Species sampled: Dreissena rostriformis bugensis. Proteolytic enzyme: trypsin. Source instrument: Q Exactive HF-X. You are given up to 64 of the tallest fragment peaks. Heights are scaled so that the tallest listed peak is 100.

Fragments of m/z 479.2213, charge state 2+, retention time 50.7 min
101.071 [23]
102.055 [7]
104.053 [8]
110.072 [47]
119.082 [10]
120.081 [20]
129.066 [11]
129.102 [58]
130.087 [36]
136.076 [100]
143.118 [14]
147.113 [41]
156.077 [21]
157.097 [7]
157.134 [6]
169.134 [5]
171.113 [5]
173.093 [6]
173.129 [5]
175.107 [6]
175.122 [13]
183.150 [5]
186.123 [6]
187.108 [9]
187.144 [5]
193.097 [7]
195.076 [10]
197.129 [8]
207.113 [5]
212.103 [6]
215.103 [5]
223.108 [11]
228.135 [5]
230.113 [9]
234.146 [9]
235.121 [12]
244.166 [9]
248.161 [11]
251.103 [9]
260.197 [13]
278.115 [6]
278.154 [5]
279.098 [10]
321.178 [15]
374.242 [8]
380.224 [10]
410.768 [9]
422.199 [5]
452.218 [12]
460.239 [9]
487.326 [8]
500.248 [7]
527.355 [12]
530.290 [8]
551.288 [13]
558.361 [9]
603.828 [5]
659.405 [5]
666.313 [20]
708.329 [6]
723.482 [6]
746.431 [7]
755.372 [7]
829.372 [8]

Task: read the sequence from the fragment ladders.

The neutral mass of the precursor (m/z 479.2213, 2+) is 956.428 Da.

With water plus a proton (19.018) as the starting point, the y ladder from the C-terminus reads:
y1 147.113: +128.095 = K
y2 234.146: +87.033 = S
y3 321.178: +87.032 = S
y4 452.218: +131.040 = M
y5 551.288: +99.070 = V
y6 666.313: +115.025 = D
y7 829.372: +163.059 = Y
Delta mass, final y ion to intact peptide (MH+): 128.06 = a gap (could be Q, or A + G, in either order)

These singly charged ions give only part of the sequence: [128.06]YDVMSSK.

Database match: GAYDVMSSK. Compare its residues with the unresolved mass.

128.06 Da is GA, whose residues add up to 128.059.
Its calculated mass is 956.427 Da, and the precursor gives 956.428.

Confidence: 99%
Annotated peaks: {"147.113": "y1", "234.146": "y2", "321.178": "y3", "452.218": "y4", "551.288": "y5", "666.313": "y6", "829.372": "y7", "129.066": "b2", "129.102": "y1-H2O", "130.087": "y1-NH3", "101.071": "a2", "104.053": "Imm-M", "136.076": "Imm-Y"}